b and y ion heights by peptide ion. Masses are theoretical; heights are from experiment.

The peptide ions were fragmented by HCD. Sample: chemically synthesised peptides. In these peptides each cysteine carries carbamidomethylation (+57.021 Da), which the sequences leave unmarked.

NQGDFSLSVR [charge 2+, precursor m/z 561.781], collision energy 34
175.12=50 y1,243.11=17 b2,274.19=6 y2,300.13=2 b3,361.22=18 y3
415.16=2 b4,474.30=23 y4,561.34=46 y5,708.40=46 y6,823.43=22 y7
880.45=100 y8

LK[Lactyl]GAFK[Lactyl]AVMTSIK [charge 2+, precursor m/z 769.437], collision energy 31
147.11=23 y1,260.20=5 y2,314.21=47 b2,347.23=15 y3,371.23=45 b3
375.21=1 y7++,395.23=1 b6++,430.75=2 b7++,442.27=13 b4,448.28=22 y4
475.27=3 y8++,548.81=1 y9++,579.32=28 y5,584.33=4 y10++,589.33=6 b5
678.39=16 y6,712.89=9 y12++,749.42=34 y7,789.45=3 b6,860.49=4 b7
949.54=16 y8,959.56=3 b8,1090.60=2 b9,1096.61=30 y9,1167.64=17 y10
1191.64=4 b10,1224.67=100 y11,1278.68=1 b11,1424.78=3 y12

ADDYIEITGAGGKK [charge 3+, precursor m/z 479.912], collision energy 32
147.11=61 y1,187.07=69 b2,195.13=2 y4++,230.65=3 y5++,259.16=13 y6++
275.21=1 y2,302.10=32 b3,309.68=23 y7++,389.25=38 y4,430.75=1 y9++
460.29=16 y5,465.16=11 b4,487.29=22 y10++,517.31=64 y6,568.82=7 y11++
578.25=5 b5,618.36=100 y7,626.33=11 y12++,683.85=3 y13++,707.29=7 b6
731.44=35 y8,860.48=84 y9,973.57=16 y10